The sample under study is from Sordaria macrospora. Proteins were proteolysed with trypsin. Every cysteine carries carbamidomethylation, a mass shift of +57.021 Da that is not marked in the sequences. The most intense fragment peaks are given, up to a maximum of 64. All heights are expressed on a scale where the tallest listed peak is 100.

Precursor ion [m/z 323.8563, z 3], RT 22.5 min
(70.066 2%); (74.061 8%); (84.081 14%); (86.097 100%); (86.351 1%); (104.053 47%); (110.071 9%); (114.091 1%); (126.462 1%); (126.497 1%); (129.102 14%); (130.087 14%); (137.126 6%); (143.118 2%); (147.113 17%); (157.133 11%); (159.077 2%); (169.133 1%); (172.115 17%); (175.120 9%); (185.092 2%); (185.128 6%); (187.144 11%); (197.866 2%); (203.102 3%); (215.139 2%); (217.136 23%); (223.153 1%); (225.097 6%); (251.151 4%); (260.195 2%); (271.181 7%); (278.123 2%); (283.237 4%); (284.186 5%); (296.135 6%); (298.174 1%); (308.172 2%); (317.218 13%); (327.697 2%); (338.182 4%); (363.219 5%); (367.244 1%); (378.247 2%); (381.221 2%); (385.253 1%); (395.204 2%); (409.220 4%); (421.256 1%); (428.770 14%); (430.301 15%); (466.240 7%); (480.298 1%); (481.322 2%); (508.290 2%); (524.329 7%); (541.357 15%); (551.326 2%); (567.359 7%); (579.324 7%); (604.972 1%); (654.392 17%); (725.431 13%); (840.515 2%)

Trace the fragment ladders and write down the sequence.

A neutral mass of 968.547 Da follows from the precursor at m/z 323.8563 with charge 3+.

y-ion ladder, read starting at the C-terminus, from H2O plus a proton (19.018):
y1 147.113: +128.095 = K
y2 260.195: +113.082 = L/I
y3 317.218: +57.023 = G
y4 430.301: +113.083 = L/I
y5 567.359: +137.058 = H
y6 654.392: +87.033 = S
y7 725.431: +71.039 = A
Last y -> MH+ (whole peptide): 244.12 = possibly F + P, or L/I + M (order not shown)

Combined: [244.12]ASHLGLK. These steps give only the mass of each gap. L = Leu or Ile.

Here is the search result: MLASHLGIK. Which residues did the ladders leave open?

ML weighs 244.125, for the gap of 244.12.
Its calculated mass is 968.548 Da, and the precursor gives 968.547.

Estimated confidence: firm, 99%
What each peak is: 74.061 -> y1++; 84.081 -> imm K-NH3; 86.097 -> imm L/I; 104.053 -> imm M; 110.071 -> imm H; 129.102 -> y1-H2O; 130.087 -> y1-NH3; 147.113 -> y1; 157.133 -> internal LA-CO; 159.077 -> internal AS; 185.128 -> internal LA; 217.136 -> a2; 223.153 -> internal HL-CO; 225.097 -> internal SH; 251.151 -> internal HL; 260.195 -> y2; 278.123 -> internal ASH-H2O; 284.186 -> y5++; 296.135 -> internal ASH; 308.172 -> internal HLG; 317.218 -> y3; 327.697 -> y6++; 338.182 -> internal SHL; 363.219 -> y7++; 395.204 -> internal SHLG; 409.220 -> internal LASH; 421.256 -> internal HLGI; 430.301 -> y4; 567.359 -> y5; 654.392 -> y6; 725.431 -> y7